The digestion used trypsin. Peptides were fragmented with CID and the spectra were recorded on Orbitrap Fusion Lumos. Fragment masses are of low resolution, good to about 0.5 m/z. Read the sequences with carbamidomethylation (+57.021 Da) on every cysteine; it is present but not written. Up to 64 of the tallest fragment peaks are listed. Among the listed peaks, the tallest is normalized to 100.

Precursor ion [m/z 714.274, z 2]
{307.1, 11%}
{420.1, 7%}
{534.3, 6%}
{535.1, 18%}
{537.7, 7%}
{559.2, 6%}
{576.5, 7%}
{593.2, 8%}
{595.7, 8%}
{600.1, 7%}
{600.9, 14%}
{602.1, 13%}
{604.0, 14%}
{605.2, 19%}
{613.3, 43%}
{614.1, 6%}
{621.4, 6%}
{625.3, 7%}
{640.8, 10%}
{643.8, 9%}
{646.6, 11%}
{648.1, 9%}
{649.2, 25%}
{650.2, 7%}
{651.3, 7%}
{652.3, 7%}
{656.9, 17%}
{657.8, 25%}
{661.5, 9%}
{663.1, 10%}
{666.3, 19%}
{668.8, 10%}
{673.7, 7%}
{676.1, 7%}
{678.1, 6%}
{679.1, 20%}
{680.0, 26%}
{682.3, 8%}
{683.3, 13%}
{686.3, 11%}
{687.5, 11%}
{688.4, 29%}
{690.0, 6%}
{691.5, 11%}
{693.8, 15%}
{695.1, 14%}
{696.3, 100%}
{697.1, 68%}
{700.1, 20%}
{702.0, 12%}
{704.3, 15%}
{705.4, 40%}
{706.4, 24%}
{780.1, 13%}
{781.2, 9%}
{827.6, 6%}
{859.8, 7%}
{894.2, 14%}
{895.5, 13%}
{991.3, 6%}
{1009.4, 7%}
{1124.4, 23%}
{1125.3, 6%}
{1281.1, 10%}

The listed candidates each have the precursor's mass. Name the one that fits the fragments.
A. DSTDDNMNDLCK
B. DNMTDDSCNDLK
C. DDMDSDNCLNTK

A; DSTDDNMNDLCK. Count the b and y ions that match: 13 for A, 5 for B and 3 for C.

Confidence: 99%
Annotation:
  307.1 y2
  420.1 y3
  535.1 y4
  649.2 y5
  780.1 y6
  894.2 y7
  1009.4 y8
  1124.4 y9
  613.3 y10++
  648.1 b6
  705.4 precursor-H2O++
  650.2 y5 iso1
  1125.3 y9 iso1